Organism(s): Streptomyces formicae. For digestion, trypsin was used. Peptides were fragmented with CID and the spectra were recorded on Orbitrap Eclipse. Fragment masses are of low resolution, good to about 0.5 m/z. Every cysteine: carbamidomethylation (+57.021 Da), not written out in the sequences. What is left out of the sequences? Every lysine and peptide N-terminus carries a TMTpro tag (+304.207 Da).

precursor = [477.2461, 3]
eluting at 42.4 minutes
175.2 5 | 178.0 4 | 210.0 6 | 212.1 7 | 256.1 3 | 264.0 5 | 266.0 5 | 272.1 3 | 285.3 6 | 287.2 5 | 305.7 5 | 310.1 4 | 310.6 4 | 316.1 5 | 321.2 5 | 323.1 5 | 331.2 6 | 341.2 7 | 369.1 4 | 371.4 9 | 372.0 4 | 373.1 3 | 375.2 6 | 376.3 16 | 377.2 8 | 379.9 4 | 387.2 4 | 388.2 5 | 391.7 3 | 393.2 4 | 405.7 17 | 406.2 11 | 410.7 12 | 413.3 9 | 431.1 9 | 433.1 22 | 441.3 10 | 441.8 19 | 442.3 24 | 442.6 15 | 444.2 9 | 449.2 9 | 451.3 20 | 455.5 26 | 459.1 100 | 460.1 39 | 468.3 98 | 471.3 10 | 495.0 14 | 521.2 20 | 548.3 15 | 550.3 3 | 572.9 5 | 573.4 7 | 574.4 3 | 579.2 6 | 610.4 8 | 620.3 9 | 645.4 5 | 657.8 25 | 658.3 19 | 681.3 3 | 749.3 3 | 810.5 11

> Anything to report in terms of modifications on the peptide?
Modifications to report: none.

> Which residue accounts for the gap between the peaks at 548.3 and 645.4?
The separation is 97.1, consistent with proline (P) at residue mass 97.1.

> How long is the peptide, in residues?
10 residues long.

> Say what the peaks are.
175.2 -> y1+; 573.4 -> y5+; 287.2 -> y5++; 393.2 -> y7++; 441.8 -> y8++; 548.3 -> b2+; 645.4 -> b3+; 521.2 -> b7++; 471.3 -> precursor-H2O+++; 574.4 -> y5+ 13C

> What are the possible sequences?
1. QDPPDPSDVR (95%)

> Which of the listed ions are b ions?
b2, b3 and b7.

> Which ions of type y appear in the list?
y1, y5, y7 and y8.

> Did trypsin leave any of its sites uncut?
No missed sites.